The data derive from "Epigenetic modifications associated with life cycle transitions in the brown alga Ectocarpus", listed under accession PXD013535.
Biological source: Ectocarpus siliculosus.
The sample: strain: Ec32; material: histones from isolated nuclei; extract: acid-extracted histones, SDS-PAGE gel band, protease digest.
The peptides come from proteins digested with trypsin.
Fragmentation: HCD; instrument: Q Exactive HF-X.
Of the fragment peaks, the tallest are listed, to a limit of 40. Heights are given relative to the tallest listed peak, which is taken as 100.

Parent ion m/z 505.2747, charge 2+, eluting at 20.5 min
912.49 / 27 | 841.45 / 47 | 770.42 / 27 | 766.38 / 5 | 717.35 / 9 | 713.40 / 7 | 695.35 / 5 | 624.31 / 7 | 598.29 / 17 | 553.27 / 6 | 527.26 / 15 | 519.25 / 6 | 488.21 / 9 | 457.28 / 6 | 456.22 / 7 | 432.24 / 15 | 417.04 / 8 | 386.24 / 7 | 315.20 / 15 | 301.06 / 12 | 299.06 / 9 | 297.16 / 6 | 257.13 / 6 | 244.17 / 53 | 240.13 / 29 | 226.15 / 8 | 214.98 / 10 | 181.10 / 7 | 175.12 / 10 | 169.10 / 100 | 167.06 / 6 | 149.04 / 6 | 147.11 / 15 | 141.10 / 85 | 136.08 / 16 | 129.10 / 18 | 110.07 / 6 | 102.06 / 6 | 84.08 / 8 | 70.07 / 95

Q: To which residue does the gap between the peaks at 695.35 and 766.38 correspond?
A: The match is alanine (A): gap 71.03, residue mass 71.04.

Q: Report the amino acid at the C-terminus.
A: Lysine (K).

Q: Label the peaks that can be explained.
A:
mz,ion
147.11,y1
244.17,y2
315.20,y3
386.24,y4
457.28,y5
713.40,y8
770.42,y9
841.45,y10
912.49,y11
169.10,b2
240.13,b3
297.16,b4
553.27,b7
624.31,b8
695.35,b9
766.38,b10
129.10,y1-H2O
226.15,y2-H2O
141.10,a2
257.13,internal GAQ
70.07,imm P
84.08,imm K-NH3

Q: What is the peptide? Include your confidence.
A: PAAGGAQAAAPK
Match probability: 99%

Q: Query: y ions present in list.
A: y1, y2, y3, y4, y5, y8, y9, y10 and y11.

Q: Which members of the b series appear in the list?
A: b2, b3, b4, b7, b8, b9 and b10.

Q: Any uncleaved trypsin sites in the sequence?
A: No missed sites.